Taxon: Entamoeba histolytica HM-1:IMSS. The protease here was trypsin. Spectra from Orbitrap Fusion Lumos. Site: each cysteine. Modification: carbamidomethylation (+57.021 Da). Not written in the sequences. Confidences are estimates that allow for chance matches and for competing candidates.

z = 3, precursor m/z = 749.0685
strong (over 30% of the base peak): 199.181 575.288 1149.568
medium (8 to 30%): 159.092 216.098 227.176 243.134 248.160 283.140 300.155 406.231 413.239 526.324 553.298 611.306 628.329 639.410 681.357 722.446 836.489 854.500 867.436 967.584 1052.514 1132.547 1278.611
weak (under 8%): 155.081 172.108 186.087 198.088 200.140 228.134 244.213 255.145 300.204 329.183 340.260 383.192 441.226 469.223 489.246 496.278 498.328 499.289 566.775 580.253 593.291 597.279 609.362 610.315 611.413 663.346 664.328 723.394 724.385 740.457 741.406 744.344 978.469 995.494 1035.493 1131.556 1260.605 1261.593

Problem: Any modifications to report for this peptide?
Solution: None to report.

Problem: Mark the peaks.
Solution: 248.160 -> y2 | 406.231 -> y4 | 553.298 -> y5 | 681.357 -> y6 | 867.436 -> y7 | 995.494 -> y8 | 1052.514 -> y9 | 1149.568 -> y10 | 575.288 -> y10 2+ | 1278.611 -> y11 | 227.176 -> b2 | 340.260 -> b3 | 526.324 -> b5 | 639.410 -> b6 | 740.457 -> b7 | 854.500 -> b8 | 967.584 -> b9 | 663.346 -> y6-H2O | 664.328 -> y6-NH3 | 978.469 -> y8-NH3 | 489.246 -> y8-H2O 2+ | 1035.493 -> y9-NH3 | 1131.556 -> y10-H2O | 1132.547 -> y10-NH3 | 566.775 -> y10-NH3 2+ | 1260.605 -> y11-H2O | 1261.593 -> y11-NH3 | 722.446 -> b7-H2O | 836.489 -> b8-H2O | 199.181 -> a2 | 498.328 -> a5 | 611.413 -> a6 | 155.081 -> internal PG | 186.087 -> internal GQ | 198.088 -> internal TN-H2O | 200.140 -> internal NI-CO | 216.098 -> internal TN | 228.134 -> internal NI | 243.134 -> internal LE | 283.140 -> internal PGQ | 300.155 -> internal LEG | 329.183 -> internal LTN | 413.239 -> internal ILEG | 469.223 -> internal PGQW | 597.279 -> internal PGQWQ | 744.344 -> internal PGQWQF | 159.092 -> imm. W

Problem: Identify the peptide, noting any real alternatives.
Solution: LILEGLTNIEPGQWQFGTTK
Match confidence: almost certain